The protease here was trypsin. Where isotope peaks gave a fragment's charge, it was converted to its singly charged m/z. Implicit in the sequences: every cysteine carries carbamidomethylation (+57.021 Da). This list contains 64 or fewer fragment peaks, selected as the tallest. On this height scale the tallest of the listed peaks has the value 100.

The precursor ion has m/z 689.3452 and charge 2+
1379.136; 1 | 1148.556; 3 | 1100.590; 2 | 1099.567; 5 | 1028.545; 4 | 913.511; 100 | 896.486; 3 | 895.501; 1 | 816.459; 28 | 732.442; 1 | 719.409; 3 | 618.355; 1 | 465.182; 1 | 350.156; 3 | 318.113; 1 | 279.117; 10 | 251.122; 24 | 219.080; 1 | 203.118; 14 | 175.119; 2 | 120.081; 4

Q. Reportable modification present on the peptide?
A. Nope.

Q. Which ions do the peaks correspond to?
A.
* 175.119 = y1 +R
* 618.355 = y5
* 719.409 = y6 +T
* 816.459 = y7 +P
* 913.511 = y8 +P
* 1028.545 = y9 +D
* 1099.567 = y10 +A
* 279.117 = b2 +FM
* 350.156 = b3 +A
* 465.182 = b4 +D
* 895.501 = y8-H2O
* 896.486 = y8-NH3
* 251.122 = a2
* 318.113 = internal MAD
* 120.081 = F immonium

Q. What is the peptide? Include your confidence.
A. FMADPPTTTLQR (99%)

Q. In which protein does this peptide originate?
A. GPI ethanolamine phosphate transferase 3 isoform X1 (LOC118266152, A0A9R0EHN4, Spodoptera frugiperda), residues 136 to 147 (not unique: other genes encoding it, 2).

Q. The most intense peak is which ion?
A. The signal at m/z 913.511 corresponds to y8, namely the last 8 residues (PPTTTLQR), charge 1+.

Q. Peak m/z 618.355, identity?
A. The peak at m/z 618.355 is y5: the last 5 residues (TTLQR), charge 1+.

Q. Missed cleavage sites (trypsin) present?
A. There are none.